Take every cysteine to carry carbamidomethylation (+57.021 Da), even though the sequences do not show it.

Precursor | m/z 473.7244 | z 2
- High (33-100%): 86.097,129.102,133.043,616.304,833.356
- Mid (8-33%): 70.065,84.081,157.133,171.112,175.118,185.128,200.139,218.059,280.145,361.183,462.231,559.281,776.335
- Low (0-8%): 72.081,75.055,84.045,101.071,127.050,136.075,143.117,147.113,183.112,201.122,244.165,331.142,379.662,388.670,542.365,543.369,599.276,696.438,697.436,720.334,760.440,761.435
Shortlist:
1) LGCGPTGER - near certain, 99%
Modifications: only the fixed ones; Formula: C37H63N13O14S; Explained intensity: 68%; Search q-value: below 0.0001; Taxon: Mytilus edulis; Stretches of unproven order: G7-E8
Fragment annotation: 70.07 = imm(P) | 84.05 = imm(E-H2O) | 86.10 = imm(L/I) | 133.04 = imm(C(cam)) | 143.12 = a2+ | 171.11 = b2+ | 175.12 = y1+ | 218.06 = internal-GC | 280.15 = y5++ | 331.14 = b3+ | 361.18 = y3+ | 379.66 = y7-H2O++ | 388.67 = y7++ | 462.23 = y4+ | 559.28 = y5+ | 599.28 = y6-NH3+ | 616.30 = y6+ | 776.34 = y7+ | 833.36 = y8+

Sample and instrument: In terms of species, the sample is from Mytilus edulis. Sample details: material: digestive gland mitochondria; extract: phosphoprotein enrichment; treatment: hypoxia-reoxygenation (10 min anoxia, 15 min reoxygenation). Proteolytic enzyme: trypsin. Which instrument? Q Exactive.